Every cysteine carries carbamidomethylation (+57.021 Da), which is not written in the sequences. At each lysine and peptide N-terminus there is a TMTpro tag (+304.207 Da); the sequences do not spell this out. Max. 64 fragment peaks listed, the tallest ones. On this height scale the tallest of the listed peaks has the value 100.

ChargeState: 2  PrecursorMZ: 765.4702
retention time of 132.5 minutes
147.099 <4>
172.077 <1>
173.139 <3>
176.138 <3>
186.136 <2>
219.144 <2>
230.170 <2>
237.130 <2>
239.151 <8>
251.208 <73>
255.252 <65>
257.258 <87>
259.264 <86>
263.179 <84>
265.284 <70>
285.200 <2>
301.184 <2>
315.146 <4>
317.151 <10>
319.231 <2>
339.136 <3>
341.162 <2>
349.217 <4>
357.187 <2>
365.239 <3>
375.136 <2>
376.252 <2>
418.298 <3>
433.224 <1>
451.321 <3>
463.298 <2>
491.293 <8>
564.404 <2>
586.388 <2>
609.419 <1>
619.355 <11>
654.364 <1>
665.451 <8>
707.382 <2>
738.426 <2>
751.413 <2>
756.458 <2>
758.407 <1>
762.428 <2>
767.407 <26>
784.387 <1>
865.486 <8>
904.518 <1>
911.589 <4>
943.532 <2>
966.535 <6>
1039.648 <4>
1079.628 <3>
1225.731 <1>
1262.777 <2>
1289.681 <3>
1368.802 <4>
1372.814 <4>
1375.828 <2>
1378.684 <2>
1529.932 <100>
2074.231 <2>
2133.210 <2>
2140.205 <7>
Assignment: WQFVTLK
Confidence: 90%
PTMs: only the fixed ones | Formula: C62[13C]14H118N12[15N]4O16 | Precursor mass error: -0.3 ppm | Backbone bonds with an ion: 5 of 6 | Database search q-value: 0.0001 | Order taken from the database: F3-V4
Peak identities: 451.321 (y1), 463.298 (a1), 491.293 (b1), 564.404 (y2), 619.355 (b2), 665.451 (y3), 738.426 (a3), 756.458 (p-H2O(2+)), 865.486 (b4), 911.589 (y5), 966.535 (b5), 1039.648 (y6), 1079.628 (b6), 1529.932 (p)

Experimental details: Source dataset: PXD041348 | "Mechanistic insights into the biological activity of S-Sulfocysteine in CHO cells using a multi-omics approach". The sample was sourced from Cricetulus griseus. Sample details: run type: fraction series; strain: CHO-K1 GS; material: cells; extract: tryptic peptides, high pH reversed-phase fraction; fraction: fraction 4. Digested with trypsin. Spectrometer: timsTOF Pro.